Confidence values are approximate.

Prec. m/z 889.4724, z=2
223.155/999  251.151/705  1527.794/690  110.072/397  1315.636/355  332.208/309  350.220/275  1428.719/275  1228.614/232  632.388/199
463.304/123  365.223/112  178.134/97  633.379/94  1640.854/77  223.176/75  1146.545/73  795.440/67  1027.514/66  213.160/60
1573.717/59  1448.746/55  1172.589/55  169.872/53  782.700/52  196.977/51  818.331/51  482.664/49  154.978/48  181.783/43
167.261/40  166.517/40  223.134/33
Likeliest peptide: HIVLSGGSTMYPGLPSR(+6.02)
Assignment confidence: 99%
Modifications: a heavy SILAC label on R17; Chemical formula: C72[13C]6H126N22O23S; Precursor mass error: +0.8 ppm; Intensity explained: 85%; Backbone bonds with an ion: 9 of 16
Identified fragments: 110.072 = imm H; 213.160 = int IV; 223.155 = a2; 251.151 = b2; 332.208 = b3-H2O; 350.220 = b3; 365.223 = y3; 463.304 = b4; 632.388 = y6; 795.440 = y7; 1027.514 = y9; 1146.545 = b11; 1228.614 = y12; 1315.636 = y13; 1428.719 = y14; 1527.794 = y15; 1640.854 = y16

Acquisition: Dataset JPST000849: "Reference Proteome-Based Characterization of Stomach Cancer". Source species: Homo sapiens. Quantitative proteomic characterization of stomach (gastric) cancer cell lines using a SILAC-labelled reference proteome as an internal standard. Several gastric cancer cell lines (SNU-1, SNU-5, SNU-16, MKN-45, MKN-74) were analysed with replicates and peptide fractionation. Conditions of this sample: strain: SNU-1; material: cells; health: stomach cancer; fraction: fraction 7. Protein cleavage by trypsin. Setup: Q Exactive, HCD.